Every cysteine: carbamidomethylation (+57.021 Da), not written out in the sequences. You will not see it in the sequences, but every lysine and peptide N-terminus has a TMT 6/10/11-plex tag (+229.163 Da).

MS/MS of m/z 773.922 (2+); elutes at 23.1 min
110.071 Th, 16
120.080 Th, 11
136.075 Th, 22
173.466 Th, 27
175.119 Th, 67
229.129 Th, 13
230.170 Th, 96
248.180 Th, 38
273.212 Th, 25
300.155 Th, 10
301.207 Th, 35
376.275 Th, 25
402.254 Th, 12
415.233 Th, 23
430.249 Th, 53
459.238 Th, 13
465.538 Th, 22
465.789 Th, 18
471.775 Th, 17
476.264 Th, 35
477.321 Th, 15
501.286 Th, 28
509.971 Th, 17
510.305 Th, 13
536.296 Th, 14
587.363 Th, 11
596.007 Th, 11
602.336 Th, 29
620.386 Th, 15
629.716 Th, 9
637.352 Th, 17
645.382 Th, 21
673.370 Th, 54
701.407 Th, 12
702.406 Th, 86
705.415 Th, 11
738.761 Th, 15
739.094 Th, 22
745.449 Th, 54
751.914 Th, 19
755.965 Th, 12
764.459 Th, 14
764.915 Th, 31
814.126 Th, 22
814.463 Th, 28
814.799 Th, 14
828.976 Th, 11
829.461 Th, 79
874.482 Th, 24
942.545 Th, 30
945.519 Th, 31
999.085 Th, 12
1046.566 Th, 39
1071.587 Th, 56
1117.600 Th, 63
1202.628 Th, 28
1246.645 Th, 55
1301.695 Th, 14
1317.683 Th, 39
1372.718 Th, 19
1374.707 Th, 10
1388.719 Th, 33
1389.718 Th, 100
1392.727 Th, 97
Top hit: AEATAVGIEMVAR (prob. 99%)
Cleavages seen: 11 of 12 | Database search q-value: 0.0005 | Protein: Prohibitin-like protein (CTHT_0041710, G0SAB8) | Location: 303-315 | Organism: Chaetomium thermophilum | Measured neutral mass: 1545.829 Da | Order not shown by the fragments: V6-G7
Labelled peaks:
175.119	y1
229.129	y2-NH3
230.170	whole tag
273.212	a1
300.155	int(GIE)
301.207	b1
402.254	a2
430.249	b2
459.238	y4-NH3
476.264	y4
501.286	b3
602.336	b4
673.370	b5
764.915	precursor-H2O 2+
829.461	b7
874.482	y8
942.545	b8
945.519	y9
1046.566	y10
1071.587	b9
1117.600	y11
1202.628	b10
1246.645	y12
1301.695	b11

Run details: The biological material was derived from Thermochaetoides thermophila. Enzymatic digestion was performed using trypsin. The instrument in this experiment was Q Exactive Plus; ions were fragmented by HCD.